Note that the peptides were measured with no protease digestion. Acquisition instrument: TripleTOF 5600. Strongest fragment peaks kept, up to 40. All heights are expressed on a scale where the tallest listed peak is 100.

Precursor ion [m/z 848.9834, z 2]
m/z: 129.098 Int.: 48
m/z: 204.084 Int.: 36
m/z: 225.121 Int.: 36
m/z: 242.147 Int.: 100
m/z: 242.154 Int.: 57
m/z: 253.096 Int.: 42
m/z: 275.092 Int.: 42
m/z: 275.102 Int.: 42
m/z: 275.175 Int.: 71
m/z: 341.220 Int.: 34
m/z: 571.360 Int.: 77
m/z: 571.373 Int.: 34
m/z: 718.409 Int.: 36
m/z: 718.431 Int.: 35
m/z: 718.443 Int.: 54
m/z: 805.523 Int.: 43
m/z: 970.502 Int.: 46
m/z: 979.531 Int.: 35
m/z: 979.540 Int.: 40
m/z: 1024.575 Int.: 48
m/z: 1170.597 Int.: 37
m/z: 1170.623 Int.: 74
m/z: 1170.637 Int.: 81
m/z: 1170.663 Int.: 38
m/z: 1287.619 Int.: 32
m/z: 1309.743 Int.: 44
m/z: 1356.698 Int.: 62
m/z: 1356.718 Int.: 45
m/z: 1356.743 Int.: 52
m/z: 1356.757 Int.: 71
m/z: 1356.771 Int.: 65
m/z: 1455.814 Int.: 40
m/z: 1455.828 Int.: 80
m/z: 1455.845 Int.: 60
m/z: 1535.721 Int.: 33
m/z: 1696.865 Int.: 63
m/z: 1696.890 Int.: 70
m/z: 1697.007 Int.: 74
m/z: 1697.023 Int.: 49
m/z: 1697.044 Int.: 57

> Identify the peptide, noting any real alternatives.
IQVSVTVHDFPAKKQ (prob. 99%)

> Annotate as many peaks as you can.
275.175 y2; 571.360 y5; 718.431 y6; 970.502 y8; 1170.623 y10; 1356.718 y12; 1455.814 y13; 242.147 b2; 341.220 b3; 979.531 b9; 225.121 b2-NH3

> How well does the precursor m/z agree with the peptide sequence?
Error in ppm: +12.6 (calculated m/z 848.9727).